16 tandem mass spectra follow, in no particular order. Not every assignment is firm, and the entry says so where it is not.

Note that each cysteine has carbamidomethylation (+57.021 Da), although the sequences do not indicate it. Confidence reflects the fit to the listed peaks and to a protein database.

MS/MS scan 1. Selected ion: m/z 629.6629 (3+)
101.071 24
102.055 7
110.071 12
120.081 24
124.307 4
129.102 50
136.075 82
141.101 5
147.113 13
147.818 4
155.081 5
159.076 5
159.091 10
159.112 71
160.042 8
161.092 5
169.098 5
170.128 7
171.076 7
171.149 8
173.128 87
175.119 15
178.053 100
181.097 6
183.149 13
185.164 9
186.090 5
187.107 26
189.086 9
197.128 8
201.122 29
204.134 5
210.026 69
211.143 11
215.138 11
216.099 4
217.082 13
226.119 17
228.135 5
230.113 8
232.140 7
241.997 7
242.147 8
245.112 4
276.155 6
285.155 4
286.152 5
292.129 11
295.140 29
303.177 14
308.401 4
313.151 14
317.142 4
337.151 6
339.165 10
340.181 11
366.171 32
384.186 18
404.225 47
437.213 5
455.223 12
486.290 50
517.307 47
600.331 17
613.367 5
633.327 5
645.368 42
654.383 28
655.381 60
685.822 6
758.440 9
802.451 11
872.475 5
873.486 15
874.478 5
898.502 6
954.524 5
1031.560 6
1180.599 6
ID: none found

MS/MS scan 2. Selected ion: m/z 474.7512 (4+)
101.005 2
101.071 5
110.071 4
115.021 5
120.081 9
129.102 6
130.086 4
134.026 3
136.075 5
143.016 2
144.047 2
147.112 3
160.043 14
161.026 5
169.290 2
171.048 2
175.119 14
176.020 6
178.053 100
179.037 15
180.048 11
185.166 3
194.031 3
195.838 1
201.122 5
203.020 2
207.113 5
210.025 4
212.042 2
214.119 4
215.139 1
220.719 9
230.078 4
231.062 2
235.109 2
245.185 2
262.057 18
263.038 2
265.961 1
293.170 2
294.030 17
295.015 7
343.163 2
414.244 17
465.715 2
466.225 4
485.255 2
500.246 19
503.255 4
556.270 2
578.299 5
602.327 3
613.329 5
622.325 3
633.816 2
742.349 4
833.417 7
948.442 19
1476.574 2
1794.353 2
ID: VREDIQSVFHRDPAAR
Match confidence: 90%
Precursor error: -0.3 ppm
Annotated peaks:
b4 500.25
y4 414.24
y1 175.12
b2-NH3^2 120.08
b5 613.33
y10^2 578.30
Q immonium 101.07
H immonium 110.07
y8^2 485.26
y11-NH3^2 633.82

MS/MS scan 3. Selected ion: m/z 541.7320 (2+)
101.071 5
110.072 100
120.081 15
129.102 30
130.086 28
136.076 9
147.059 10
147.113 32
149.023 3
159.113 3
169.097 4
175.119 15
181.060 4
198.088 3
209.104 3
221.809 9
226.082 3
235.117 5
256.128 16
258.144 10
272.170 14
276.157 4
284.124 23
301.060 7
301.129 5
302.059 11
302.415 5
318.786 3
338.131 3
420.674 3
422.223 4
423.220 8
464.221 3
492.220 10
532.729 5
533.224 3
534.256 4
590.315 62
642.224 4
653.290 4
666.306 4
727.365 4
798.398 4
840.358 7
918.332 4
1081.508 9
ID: unassigned

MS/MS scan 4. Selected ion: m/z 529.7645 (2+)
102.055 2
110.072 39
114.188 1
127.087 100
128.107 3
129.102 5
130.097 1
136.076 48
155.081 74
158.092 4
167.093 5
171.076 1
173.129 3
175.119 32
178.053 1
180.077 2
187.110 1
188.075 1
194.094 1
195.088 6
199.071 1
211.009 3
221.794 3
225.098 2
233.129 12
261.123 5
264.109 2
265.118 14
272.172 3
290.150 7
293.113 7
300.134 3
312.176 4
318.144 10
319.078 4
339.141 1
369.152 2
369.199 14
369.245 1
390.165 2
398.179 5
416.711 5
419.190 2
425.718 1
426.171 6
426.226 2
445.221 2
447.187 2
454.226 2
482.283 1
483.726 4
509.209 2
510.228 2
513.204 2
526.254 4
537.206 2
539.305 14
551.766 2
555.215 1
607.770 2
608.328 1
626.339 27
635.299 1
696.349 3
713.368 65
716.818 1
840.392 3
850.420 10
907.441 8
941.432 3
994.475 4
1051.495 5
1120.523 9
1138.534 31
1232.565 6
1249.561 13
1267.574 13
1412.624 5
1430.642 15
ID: AVM[+15.9949]MALGGHR
Match confidence: 60%
Annotated peaks:
H immonium 110.07
y1 175.12
y5 539.31
y3 369.20
b3 318.14
a3 290.15
y1-NH3 158.09
y2 312.18
b3-H2O 300.13
y4 426.23

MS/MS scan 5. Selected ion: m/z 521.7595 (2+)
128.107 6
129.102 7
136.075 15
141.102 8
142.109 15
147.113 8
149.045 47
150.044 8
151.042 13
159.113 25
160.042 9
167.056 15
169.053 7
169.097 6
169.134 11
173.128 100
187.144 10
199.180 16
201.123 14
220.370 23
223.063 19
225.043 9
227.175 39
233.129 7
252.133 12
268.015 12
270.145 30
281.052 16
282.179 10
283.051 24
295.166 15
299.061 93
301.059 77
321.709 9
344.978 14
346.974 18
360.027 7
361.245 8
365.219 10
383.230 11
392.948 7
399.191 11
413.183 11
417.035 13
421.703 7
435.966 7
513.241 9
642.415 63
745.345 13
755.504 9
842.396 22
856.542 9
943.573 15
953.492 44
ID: no confident match

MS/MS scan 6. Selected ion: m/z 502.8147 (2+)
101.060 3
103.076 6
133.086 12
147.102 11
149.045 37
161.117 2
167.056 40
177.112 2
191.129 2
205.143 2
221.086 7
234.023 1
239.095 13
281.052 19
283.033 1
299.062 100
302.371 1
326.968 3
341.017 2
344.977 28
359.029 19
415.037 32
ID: none found

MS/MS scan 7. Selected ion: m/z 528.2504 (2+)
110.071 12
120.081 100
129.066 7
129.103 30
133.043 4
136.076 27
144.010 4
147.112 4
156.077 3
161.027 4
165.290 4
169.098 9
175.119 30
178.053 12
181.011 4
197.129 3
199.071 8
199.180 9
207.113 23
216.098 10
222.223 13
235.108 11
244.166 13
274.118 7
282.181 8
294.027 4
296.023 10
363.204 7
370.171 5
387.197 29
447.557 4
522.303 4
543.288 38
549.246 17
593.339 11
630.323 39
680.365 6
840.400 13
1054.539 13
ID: TNCSAAYLR
Match confidence: 90%
Precursor error: -0.3 ppm
Annotated peaks:
y1 175.12
Y immonium 136.08
y7 840.40
y5 593.34
b2 216.10
b2-NH3 199.07
y6 680.37
C(cam) immonium 133.04
y4 522.30

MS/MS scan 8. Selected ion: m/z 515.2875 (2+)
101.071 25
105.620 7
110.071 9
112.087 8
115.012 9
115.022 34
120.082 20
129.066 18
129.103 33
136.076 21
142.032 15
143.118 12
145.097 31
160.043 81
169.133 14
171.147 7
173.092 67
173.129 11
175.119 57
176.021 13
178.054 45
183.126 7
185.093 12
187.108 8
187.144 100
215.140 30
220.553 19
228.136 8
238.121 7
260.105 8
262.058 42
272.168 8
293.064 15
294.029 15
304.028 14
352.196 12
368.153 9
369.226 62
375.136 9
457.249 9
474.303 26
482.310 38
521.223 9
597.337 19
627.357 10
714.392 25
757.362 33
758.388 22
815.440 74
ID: TLTSIGPANR
Match confidence: 80%
Annotated peaks:
a2 187.14
y8 815.44
y1 175.12
b2 215.14
y7 714.39
y6 627.36
y4 457.25
R-NH3 immonium 112.09

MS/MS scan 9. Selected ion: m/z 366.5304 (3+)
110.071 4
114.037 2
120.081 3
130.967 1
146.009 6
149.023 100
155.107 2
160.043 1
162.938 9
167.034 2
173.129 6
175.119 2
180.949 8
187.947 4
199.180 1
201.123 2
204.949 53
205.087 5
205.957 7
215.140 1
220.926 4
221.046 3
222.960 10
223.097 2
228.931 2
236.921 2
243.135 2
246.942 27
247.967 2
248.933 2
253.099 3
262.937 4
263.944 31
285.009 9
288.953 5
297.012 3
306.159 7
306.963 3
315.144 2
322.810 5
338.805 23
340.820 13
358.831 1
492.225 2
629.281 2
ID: LLELHADMR
Match confidence: 55%
Annotated peaks:
y2 306.16
H immonium 110.07
y5 629.28
y5^2 315.14
y1 175.12
y4 492.23
a2 199.18

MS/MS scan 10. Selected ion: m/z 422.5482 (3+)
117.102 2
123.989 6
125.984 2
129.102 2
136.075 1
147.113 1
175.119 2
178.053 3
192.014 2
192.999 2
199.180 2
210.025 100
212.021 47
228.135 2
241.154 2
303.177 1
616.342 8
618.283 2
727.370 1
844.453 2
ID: KRPEMAADGYK
Match confidence: 40%
Annotated peaks:
y1-H2O 129.10
y1 147.11
Y immonium 136.08

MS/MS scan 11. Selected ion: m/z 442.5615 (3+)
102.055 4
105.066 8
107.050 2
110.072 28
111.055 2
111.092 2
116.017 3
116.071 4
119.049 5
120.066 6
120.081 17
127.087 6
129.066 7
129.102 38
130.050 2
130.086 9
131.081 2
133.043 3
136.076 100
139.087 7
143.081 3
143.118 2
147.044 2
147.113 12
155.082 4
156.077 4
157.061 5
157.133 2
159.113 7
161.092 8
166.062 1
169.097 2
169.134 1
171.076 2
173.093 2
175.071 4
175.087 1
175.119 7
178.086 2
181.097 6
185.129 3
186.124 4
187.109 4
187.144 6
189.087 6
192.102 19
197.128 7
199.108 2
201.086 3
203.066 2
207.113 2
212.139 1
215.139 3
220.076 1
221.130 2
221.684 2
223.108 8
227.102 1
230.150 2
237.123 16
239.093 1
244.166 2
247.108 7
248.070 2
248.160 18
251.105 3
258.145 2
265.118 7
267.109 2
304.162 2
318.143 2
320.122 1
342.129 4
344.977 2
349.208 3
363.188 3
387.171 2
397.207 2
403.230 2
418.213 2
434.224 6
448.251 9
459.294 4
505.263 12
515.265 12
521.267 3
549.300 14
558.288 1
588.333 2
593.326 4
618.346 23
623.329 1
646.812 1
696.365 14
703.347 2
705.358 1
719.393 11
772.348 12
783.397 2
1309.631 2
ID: not identified

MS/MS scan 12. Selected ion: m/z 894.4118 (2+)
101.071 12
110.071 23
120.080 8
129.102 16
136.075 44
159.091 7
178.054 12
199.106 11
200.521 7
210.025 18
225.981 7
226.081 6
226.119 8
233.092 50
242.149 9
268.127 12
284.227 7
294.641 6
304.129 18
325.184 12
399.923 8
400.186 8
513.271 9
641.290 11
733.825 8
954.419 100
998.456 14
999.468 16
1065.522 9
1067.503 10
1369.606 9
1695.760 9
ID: YSAPTSNLPSEFSEMK
Match confidence: 90%
Precursor error: +0.4 ppm
Annotated peaks:
y8 954.42
b2-H2O 233.09
Y immonium 136.08
b3-H2O 304.13
y1-H2O 129.10
y5 641.29
int(PT) 199.11
y9 1067.50
y12 1369.61
int(PTSNL) 513.27
F immonium 120.08

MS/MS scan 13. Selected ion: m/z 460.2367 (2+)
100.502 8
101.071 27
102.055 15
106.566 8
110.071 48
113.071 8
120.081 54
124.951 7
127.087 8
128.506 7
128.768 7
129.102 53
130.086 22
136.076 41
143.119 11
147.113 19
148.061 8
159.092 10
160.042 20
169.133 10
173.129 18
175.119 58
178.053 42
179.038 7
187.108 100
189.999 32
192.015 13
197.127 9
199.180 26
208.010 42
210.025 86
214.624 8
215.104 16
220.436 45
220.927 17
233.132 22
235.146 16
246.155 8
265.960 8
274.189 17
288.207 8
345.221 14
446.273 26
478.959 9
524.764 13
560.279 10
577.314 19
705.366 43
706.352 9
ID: DVQMSAIR
Match confidence: 85%
Precursor error: -0.5 ppm
Annotated peaks:
a2 187.11
y1 175.12
y6 705.37
Q immonium 101.07
y4 446.27
y5 577.31
b2 215.10
y2 288.21

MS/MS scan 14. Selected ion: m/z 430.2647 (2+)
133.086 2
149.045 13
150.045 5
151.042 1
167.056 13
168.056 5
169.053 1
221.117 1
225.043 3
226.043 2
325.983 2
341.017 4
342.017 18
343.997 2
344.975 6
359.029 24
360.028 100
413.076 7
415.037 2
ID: not identified

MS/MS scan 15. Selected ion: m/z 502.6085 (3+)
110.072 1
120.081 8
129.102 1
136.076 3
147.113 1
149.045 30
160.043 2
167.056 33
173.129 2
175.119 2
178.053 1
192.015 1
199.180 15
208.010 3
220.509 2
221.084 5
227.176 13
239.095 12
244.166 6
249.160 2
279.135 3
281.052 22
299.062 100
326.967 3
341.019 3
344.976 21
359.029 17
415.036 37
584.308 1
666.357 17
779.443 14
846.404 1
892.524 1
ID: unknown

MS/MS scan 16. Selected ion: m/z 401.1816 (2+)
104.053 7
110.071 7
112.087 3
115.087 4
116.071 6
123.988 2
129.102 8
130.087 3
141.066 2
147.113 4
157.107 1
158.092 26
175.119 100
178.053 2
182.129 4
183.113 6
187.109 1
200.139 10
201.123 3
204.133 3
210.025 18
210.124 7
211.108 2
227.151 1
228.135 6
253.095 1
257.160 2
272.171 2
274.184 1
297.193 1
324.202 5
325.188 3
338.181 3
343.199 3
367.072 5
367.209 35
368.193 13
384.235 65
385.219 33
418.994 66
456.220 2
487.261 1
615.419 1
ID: none found

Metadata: The protease here was trypsin. MS instrument: Orbitrap Fusion. Multiply charged fragments may be listed at their singly charged m/z, since the data were charge-deconvoluted.